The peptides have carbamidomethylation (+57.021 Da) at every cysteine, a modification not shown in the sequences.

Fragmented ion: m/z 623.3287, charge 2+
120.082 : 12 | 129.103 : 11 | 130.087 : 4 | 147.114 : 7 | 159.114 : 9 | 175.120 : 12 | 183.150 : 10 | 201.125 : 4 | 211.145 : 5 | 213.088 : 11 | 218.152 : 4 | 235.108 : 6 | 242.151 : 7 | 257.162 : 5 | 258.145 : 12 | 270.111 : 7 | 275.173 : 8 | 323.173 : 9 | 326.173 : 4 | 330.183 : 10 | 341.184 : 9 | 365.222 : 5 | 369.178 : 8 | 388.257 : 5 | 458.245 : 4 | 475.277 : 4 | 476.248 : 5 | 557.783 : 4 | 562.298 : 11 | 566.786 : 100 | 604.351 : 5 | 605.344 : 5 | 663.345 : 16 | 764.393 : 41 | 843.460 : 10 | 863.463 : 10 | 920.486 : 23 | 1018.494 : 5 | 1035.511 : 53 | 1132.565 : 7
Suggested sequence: LPN[Deamidated]GVTTSAQTR (0.99)
Calculated mass: 1244.6361 Da; Error: +5.4 ppm; Intensity explained: 72%; Order taken from the database: S8-T11
Marked peaks: 175.120 = y1, 562.298 = y5, 663.345 = y6, 764.393 = y7, 863.463 = y8, 920.486 = y9, 1035.511 = y10, 1132.565 = y11, 566.786 = y11^2, 211.145 = b2, 326.173 = b3, 323.173 = y6-18^2, 1018.494 = y10-17, 557.783 = y11-18^2, 183.150 = a2, 201.125 = int. VT, 213.088 = int. PN[Deamidated], 258.145 = int. GVT, 270.111 = int. PN[Deamidated]G, 369.178 = int. PN[Deamidated]GV

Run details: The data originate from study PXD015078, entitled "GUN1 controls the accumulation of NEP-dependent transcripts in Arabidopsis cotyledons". The sample is from Arabidopsis thaliana. Experimental condition: strain: Col-0; genotype: wild type; material: seedlings (cotyledons); treatment: none (no lincomycin); time: 6 days after sowing; extract: soluble protein fraction. The sample was digested using trypsin. Spectrometer: Q Exactive.